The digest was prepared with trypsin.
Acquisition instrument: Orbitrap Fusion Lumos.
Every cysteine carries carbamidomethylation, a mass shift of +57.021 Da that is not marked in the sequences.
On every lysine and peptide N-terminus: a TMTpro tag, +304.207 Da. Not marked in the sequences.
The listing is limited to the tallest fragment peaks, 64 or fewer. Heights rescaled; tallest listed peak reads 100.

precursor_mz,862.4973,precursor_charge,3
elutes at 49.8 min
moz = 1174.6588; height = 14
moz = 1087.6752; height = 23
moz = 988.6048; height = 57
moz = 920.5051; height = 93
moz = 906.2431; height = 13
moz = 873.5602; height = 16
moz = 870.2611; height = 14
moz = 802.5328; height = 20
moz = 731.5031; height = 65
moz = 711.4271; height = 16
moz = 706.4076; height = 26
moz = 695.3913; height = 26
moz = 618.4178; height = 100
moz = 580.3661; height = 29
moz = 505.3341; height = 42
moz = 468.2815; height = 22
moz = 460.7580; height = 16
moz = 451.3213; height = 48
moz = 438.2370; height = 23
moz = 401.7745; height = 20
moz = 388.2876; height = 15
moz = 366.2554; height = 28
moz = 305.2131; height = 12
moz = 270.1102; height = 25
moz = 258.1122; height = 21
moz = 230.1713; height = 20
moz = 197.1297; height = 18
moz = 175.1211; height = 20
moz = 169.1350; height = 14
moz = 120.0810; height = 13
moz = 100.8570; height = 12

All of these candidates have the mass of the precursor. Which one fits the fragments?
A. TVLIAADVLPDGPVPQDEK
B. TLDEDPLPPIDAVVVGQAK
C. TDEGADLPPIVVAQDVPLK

The peptide is TVLIAADVLPDGPVPQDEK (A).

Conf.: 0.99
Fragment assignments:
- 169.1350: internal PV-CO
- 197.1297: internal PV
- 258.1122: internal AAD
- 270.1102: internal PDG
- 451.3213: y1
- 460.7580: y5++
- 505.3341: b2
- 580.3661: y2
- 618.4178: b3
- 695.3913: y3
- 731.5031: b4
- 802.5328: b5
- 920.5051: y5
- 988.6048: b7
- 1087.6752: b8